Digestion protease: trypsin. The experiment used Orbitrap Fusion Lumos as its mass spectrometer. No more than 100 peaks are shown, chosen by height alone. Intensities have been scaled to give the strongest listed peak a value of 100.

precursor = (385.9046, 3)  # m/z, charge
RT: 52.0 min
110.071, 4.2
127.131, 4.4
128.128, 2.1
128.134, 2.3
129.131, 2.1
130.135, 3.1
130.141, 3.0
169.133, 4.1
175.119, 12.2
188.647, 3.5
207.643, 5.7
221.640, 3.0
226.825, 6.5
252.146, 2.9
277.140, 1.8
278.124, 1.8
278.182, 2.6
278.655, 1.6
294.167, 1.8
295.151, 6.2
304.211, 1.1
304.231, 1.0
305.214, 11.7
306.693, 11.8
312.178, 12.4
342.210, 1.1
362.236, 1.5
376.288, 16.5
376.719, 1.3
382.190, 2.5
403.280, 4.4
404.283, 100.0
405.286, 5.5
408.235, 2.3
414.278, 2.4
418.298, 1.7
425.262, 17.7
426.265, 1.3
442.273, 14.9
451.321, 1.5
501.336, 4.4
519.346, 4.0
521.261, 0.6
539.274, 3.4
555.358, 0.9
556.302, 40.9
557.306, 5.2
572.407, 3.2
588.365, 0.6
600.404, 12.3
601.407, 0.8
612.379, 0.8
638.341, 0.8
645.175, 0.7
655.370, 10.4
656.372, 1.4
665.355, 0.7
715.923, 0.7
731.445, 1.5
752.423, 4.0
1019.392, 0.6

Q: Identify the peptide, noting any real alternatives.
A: (tmtpro)-VPVMIHR
Probability correct: 99%

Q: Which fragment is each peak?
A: 404.283 b1; 556.302 y4; 425.262 y3; 376.288 a1; 312.178 y2; 600.404 b3; 175.119 y1; 305.214 tag ion; 655.370 y5; 295.151 y2-NH3; 405.286 b1 isotope; 557.306 y4 isotope; 501.336 b2; 127.131 reporter ion; 110.071 imm H; 752.423 y6; 539.274 y4-NH3; 572.407 a3; 130.135 reporter ion; 130.141 reporter ion; 382.190 MIH internal; 408.235 y3-NH3; 128.134 reporter ion; 128.128 reporter ion; 129.131 reporter ion; 294.167 y2-H2O; 278.655 y4++; 731.445 b4; 656.372 y5 isotope; 426.265 y3 isotope; 376.719 y6++; 601.407 b3 isotope; 638.341 y5-NH3

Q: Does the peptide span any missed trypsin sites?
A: The peptide contains none.

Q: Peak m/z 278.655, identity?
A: For m/z 278.655, the assignment is y4++: the last 4 residues (MIHR), charge 2+.

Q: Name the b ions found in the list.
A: b1, b2, b3 and b4.

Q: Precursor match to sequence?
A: Computed m/z 385.9046, giving +0.1 ppm error.